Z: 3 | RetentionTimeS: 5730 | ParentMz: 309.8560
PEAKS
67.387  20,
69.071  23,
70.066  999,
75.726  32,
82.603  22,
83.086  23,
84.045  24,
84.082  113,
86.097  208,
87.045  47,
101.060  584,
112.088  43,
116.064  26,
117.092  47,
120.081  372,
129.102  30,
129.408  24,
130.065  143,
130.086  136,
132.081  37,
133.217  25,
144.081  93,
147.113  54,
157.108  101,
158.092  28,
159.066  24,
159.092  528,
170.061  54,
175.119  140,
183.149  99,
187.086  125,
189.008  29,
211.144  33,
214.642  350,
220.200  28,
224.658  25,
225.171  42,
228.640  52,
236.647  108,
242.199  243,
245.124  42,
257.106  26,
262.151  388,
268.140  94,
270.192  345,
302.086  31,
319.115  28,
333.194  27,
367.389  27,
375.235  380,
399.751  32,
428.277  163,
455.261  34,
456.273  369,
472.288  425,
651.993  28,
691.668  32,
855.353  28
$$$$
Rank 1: RLWPLSR (secure)
Calculated monoisotopic mass: 926.5450 Da; Explained intensity: 62%; Bonds covered: 5 of 6; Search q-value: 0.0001; Stretches of unproven order: R1-L2
Interpreted peaks: immonium P = 70.066 | immonium L/I = 86.097 | immonium R-NH3 = 112.088 | y1-H2O = 157.108 | y1-NH3 = 158.092 | immonium W = 159.092 | y1 = 175.119 | int(PL-CO) = 183.149 | int(PL) = 211.144 | b3++ = 228.640 | y4++ = 236.647 | a2 = 242.199 | y2-NH3 = 245.124 | y2 = 262.151 | b2 = 270.192 | y3 = 375.235 | a3 = 428.277 | y4-NH3 = 455.261 | b3 = 456.273 | y4 = 472.288

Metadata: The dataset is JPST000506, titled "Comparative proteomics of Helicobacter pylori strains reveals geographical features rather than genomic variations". The sample: organism: Helicobacter pylori. Protease: trypsin.